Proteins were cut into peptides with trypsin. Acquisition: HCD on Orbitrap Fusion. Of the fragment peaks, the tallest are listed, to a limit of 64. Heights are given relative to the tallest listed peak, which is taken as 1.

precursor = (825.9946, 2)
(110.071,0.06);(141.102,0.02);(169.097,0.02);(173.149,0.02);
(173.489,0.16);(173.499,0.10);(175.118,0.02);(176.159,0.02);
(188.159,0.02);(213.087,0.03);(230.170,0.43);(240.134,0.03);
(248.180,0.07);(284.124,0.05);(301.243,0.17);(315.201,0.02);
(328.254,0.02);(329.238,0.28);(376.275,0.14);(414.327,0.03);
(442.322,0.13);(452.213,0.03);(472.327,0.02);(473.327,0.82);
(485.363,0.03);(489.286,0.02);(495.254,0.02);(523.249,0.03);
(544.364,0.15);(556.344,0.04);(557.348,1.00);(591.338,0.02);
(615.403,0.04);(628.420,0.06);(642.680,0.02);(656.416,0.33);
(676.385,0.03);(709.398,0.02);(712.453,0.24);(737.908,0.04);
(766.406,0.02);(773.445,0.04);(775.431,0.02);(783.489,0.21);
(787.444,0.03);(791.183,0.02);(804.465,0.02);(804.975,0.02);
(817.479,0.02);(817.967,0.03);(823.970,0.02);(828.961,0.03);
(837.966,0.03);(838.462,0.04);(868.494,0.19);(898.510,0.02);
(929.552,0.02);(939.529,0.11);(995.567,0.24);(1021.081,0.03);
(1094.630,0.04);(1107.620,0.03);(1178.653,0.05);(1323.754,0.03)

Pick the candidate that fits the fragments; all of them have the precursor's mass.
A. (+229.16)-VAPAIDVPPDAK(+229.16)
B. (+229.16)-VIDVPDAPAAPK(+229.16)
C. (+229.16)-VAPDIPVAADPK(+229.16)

It's B: (+229.16)-VIDVPDAPAAPK(+229.16). Matched b and y ions by option: 2 for A, 17 for B and 4 for C.

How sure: very strong, 99%
Marked peaks: int. AP-CO = 141.102; int. AP = 169.097; int. PD = 213.087; whole tag = 230.170; int. APA = 240.134; int. PDA = 284.124; a1 = 301.243; b1 = 329.238; y1 = 376.275; a2 = 414.327; b2 = 442.322; int. PDAPA = 452.213; y2 = 473.327; y8-H2O(2+) = 489.286; int. PDAPAA = 523.249; y3 = 544.364; b3 = 557.348; y4 = 615.403; a4 = 628.420; b4 = 656.416; y5 = 712.453; y6 = 783.489; precursor-NH3(2+) = 817.479; b6 = 868.494; y7 = 898.510; b7 = 939.529; y8 = 995.567; y9 = 1094.630; b9 = 1107.620; b10 = 1178.653